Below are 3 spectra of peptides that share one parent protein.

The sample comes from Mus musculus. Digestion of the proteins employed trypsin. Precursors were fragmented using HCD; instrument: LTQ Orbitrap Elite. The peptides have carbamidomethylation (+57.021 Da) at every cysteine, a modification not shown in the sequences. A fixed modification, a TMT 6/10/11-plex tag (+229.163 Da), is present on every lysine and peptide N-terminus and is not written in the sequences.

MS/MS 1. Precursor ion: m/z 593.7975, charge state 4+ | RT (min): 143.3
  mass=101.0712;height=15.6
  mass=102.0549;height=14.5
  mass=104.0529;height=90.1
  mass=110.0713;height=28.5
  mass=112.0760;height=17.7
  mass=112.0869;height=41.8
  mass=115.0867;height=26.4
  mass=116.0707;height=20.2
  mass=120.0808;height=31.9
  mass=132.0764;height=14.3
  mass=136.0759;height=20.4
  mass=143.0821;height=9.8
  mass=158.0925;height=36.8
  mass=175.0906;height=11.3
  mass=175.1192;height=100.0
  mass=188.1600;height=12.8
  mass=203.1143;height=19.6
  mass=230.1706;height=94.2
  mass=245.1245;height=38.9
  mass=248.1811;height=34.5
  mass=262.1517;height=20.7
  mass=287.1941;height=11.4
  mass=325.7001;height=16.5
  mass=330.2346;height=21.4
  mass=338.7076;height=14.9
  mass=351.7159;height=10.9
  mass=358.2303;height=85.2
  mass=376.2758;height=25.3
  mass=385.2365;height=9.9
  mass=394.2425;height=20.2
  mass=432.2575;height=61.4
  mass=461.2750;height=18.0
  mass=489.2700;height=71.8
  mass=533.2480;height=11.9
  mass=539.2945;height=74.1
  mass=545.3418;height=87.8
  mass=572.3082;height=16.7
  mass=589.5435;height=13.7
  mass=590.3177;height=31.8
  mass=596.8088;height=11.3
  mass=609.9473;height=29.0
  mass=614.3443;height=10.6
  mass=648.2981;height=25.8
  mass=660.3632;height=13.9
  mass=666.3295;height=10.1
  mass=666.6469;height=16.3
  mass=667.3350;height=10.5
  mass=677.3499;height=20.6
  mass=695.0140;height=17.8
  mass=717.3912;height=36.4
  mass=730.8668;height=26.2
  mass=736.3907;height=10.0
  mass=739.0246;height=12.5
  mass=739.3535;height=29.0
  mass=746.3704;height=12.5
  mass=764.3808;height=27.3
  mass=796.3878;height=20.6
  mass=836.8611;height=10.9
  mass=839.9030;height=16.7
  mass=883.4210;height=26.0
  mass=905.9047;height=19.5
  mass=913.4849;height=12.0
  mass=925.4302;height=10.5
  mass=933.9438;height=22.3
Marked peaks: 175.1192 [y1], 262.1517 [y2], 432.2575 [y4], 545.3418 [y5], 660.3632 [y6], 717.3912 [y7], 539.2945 [y10(2+)], 596.8088 [y11(2+)], 287.1941 [b1], 358.2303 [b2], 489.2700 [b3], 590.3177 [b4], 677.3499 [b5], 764.3808 [b6], 648.2981 [b10(2+)], 609.9473 [b15(3+)], 666.6469 [b17(3+)], 158.0925 [y1-NH3], 245.1245 [y2-NH3], 913.4849 [y9-NH3], 730.8668 [y13-NH3(2+)], 796.3878 [y14-NH3(2+)], 839.9030 [y15-NH3(2+)], 883.4210 [y16-NH3(2+)], 933.9438 [y17-NH3(2+)], 572.3082 [b4-H2O], 746.3704 [b6-H2O], 905.9047 [b15-NH3(2+)], 330.2346 [a2], 461.2750 [a3], 736.3907 [a6], 589.5435 [precursor-NH3(4+)], 102.0549 [imm(E)], 104.0529 [imm(M)], 112.0869 [imm(R-NH3)], 120.0808 [imm(F)], 230.1706 [intact tag]
Leading candidate: GAMTSSMERDFGRGDIGLSR, 99%

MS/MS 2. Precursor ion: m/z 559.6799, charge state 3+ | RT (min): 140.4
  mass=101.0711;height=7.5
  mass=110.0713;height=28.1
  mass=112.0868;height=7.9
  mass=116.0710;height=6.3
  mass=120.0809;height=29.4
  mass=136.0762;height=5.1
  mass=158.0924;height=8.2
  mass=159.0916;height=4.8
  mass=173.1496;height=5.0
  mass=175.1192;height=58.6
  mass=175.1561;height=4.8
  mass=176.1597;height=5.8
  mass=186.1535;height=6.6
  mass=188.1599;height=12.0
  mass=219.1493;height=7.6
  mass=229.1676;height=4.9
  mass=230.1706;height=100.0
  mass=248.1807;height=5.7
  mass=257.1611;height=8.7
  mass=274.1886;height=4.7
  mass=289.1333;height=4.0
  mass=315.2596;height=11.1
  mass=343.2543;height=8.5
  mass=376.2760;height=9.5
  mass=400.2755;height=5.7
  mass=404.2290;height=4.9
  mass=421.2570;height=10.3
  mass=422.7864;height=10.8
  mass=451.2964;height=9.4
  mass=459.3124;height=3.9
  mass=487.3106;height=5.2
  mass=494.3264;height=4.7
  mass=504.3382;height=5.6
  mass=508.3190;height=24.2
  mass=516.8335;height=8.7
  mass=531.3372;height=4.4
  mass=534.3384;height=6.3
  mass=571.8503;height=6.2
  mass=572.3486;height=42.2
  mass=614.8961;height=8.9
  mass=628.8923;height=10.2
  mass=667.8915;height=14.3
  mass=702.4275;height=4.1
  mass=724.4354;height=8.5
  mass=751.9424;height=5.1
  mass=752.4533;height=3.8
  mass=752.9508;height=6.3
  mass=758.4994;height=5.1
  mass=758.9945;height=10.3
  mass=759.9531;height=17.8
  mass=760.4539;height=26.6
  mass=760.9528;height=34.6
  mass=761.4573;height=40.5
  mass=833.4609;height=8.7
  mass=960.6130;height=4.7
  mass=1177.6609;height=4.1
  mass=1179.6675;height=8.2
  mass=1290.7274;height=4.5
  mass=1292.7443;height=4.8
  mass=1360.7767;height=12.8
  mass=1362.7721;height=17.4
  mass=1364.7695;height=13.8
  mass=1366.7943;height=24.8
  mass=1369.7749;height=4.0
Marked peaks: 175.1192 [y1], 274.1886 [y2], 421.2570 [y3], 534.3384 [y4], 833.4609 [y7], 667.8915 [y10(2+)], 343.2543 [b1], 400.2755 [b2], 487.3106 [b3], 422.7864 [b4(2+)], 451.2964 [b5(2+)], 508.3190 [b6(2+)], 572.3486 [b7(2+)], 628.8923 [b8(2+)], 702.4275 [b9(2+)], 158.0924 [y1-NH3], 257.1611 [y2-NH3], 404.2290 [y3-NH3], 315.2596 [a1], 459.3124 [a3], 101.0711 [imm(Q)], 112.0868 [imm(R-NH3)], 120.0809 [imm(F)], 230.1706 [intact tag]
Leading candidate: LGSKGNQIFVR, 99%

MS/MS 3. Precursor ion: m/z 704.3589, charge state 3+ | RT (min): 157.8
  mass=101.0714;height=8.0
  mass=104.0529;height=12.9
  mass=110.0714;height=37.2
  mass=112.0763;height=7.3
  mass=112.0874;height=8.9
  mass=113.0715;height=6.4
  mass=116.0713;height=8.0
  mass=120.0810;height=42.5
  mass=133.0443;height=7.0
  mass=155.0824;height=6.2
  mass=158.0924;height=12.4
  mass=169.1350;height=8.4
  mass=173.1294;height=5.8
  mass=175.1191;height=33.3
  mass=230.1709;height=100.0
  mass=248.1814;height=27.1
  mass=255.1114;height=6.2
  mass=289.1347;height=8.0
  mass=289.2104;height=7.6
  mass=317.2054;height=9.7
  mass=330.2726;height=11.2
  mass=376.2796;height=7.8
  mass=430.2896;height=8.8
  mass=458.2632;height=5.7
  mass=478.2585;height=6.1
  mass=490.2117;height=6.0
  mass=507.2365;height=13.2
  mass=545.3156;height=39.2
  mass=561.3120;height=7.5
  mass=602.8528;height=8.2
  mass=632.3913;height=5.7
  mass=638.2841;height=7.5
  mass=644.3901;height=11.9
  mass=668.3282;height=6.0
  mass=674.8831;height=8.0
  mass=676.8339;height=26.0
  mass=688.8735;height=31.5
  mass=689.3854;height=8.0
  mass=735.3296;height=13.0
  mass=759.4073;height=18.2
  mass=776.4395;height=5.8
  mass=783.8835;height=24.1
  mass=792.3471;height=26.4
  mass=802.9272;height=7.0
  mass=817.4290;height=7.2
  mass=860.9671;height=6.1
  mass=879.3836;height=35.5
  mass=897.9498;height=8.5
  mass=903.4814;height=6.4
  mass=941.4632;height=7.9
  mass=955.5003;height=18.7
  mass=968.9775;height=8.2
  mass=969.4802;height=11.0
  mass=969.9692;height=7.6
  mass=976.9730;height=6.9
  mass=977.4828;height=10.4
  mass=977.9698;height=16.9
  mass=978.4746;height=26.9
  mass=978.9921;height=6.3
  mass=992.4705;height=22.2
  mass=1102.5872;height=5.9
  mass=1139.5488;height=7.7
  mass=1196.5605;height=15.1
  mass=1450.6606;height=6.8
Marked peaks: 175.1191 [y1], 507.2365 [y5], 638.2841 [y6], 735.3296 [y7], 792.3471 [y8], 879.3836 [y9], 992.4705 [y10], 1139.5488 [y11], 1196.5605 [y12], 676.8339 [y13(2+)], 783.8835 [y15(2+)], 897.9498 [y17(2+)], 317.2054 [b1], 430.2896 [b2], 545.3156 [b3], 644.3901 [b4], 759.4073 [b5], 458.2632 [b6(2+)], 688.8735 [b11(2+)], 802.9272 [b13(2+)], 968.9775 [b17(2+)], 158.0924 [y1-NH3], 289.1347 [y2-NH3], 490.2117 [y5-NH3], 668.3282 [y13-NH3(2+)], 1450.6606 [y14-NH3], 955.5003 [b7-NH3], 478.2585 [b7-NH3(2+)], 1102.5872 [b8-NH3], 289.2104 [a1], 155.0824 [GP internal], 104.0529 [imm(M)], 112.0874 [imm(R-NH3)], 120.0810 [imm(F)], 230.1709 [intact tag], 969.4802 [b17(2+) iso1]
Leading candidate: SIDVDRGFLSGPMGSGMR, 99%

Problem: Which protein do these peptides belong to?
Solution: Myelin expression factor 2 (Myef2, Q8C854).

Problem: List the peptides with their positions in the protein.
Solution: GAMTSSMERDFGRGDIGLSR (398-417), SIDVDRGFLSGPMGSGMR (489-506), LGSKGNQIFVR (509-519).

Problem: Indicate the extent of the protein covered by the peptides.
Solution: Sequence coverage is 8% (49 of 591 residues).